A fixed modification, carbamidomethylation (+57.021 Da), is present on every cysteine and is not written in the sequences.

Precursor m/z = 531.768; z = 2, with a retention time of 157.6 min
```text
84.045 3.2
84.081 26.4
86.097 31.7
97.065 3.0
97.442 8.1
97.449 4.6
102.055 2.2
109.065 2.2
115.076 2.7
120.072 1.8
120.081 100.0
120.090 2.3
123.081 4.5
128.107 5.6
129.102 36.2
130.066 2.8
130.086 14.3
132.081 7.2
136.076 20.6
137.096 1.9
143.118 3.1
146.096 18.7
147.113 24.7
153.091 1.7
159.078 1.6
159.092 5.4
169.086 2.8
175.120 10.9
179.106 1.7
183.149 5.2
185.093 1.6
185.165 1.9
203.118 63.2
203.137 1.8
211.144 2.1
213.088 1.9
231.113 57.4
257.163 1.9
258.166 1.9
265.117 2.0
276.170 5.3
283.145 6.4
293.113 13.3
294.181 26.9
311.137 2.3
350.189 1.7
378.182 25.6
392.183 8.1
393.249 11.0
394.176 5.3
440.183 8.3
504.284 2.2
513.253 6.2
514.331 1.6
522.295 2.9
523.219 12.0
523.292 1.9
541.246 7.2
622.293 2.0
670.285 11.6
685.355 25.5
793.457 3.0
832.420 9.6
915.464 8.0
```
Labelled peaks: 120.081 Imm-F | 203.118 a2 | 231.113 b2 | 129.102 y1-H2O | 294.181 y2 | 84.081 Imm-K-NH3 | 378.182 b3 | 685.355 y5 | 147.113 y1 | 136.076 Imm-Y | 146.096 a1 | 130.086 y1-NH3 | 293.113 internal YE | 670.285 b5 | 393.249 y3 | 832.420 y6 | 440.183 internal FYE | 392.183 internal YEV | 541.246 b4 | 283.145 internal FY-CO | 513.253 a4 | 276.170 y2-H2O | 84.045 Imm-E-H2O | 522.295 y4 | 311.137 internal FY | 504.284 y4-H2O | 102.055 Imm-E | 265.117 internal YE-CO | 350.189 a3
Best hit: [+26.0157]-FGFYEVFK
Posterior probability: 65%
Alternatives: something unlisted - 35%
Precursor neutral mass: 1061.521 Da

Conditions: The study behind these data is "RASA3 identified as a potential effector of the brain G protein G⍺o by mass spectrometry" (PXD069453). In terms of species, the sample is from Mus musculus. The sample: material: whole brain lysate immunoprecipitate; treatment: anti-Gαo IP, GTPγS; dose: 100 µM nucleotide; extract: gel plug in-gel tryptic digest. The protein sample was treated with trypsin for digestion. Measured on Q Exactive Plus (HCD).